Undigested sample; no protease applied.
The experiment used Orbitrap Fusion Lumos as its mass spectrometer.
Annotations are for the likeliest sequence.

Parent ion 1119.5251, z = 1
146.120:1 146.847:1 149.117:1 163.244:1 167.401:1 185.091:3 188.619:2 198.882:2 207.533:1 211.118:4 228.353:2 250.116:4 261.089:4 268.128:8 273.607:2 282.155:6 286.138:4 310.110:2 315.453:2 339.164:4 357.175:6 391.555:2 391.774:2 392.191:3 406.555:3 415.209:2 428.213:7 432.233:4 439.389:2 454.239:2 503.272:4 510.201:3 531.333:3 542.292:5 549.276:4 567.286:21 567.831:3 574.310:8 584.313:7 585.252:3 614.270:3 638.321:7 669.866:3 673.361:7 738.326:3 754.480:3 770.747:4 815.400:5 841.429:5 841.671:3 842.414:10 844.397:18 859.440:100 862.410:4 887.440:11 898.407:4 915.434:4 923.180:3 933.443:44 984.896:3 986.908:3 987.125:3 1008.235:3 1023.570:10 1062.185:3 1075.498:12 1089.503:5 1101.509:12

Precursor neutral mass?
Take the m/z, subtract 1.00728, multiply what remains by 1, and you get 1118.518 Da.

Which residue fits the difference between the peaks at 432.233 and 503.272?
The interval measures 71.039 and matches alanine (A), residue mass 71.037.

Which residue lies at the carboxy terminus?
W, tryptophan.

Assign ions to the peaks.
261.089 [b(2)], 268.128 [int(PST-H2O)], 286.138 [int(PST)], 357.175 [int(PSTA)], 428.213 [int(PSTAA)], 432.233 [y(3)], 503.272 [y(4)], 574.310 [y(5)], 584.313 [int(PSTAAR)], 841.429 [y(8)-H2O], 842.414 [y(8)-NH3], 844.397 [b(8)], 859.440 [y(8)], 887.440 [a(9)], 898.407 [b(9)-NH3], 915.434 [b(9)], 1101.509 [p-H2O]

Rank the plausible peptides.
1) MEPSTAARAW (0.99)

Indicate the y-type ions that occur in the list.
y3, y4, y5 and y8.

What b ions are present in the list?
b2, b8 and b9.

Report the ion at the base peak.
The signal at m/z 859.440 is annotated y(8): the last 8 residues (PSTAARAW), charge 1+.